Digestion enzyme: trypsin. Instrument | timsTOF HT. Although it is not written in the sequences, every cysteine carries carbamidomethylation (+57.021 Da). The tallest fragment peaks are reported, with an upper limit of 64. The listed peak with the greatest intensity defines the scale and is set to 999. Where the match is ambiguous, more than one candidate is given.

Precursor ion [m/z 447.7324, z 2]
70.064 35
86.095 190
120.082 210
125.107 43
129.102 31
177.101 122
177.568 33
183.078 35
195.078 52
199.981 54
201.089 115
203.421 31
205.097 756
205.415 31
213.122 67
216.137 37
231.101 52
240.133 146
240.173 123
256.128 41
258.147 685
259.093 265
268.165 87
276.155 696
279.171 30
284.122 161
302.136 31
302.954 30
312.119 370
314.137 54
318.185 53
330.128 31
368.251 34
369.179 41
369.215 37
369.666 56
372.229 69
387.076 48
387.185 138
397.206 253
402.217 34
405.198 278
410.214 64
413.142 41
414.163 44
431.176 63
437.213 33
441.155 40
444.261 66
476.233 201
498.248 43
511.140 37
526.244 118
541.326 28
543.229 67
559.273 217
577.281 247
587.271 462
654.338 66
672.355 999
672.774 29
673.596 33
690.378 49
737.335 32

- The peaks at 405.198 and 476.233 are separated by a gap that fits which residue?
  The gap is 71.035, which matches alanine (A), residue mass 71.037.

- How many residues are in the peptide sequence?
  Number of residues: 8.

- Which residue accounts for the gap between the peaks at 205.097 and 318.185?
  Taking the difference yields 113.088, in agreement with leucine or isoleucine (L/I), residue mass 113.084.

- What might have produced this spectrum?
  1. GFLTAEEK (high)

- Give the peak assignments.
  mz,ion
672.355,y6-H2O
205.097,b2
276.155,y2
258.147,y2-H2O
312.119,int(AEE-H2O)
405.198,y3
259.093,int(EE)
577.281,y5
559.273,y5-H2O
120.082,immonium F
476.233,y4
86.095,immonium L/I
284.122,int(TAE-H2O)
387.185,y3-H2O
177.101,a2
201.089,int(AE)
410.214,y7-H2O²⁺
431.176,int(TAEE)
318.185,b3
690.378,y6
183.078,int(AE-H2O)
129.102,y1-H2O
302.136,int(TAE)
330.128,int(AEE)

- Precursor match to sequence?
  Using the theoretical m/z of 447.7320, one obtains an error of +0.9 ppm.

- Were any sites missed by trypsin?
  It has none.

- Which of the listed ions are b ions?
  b2 and b3.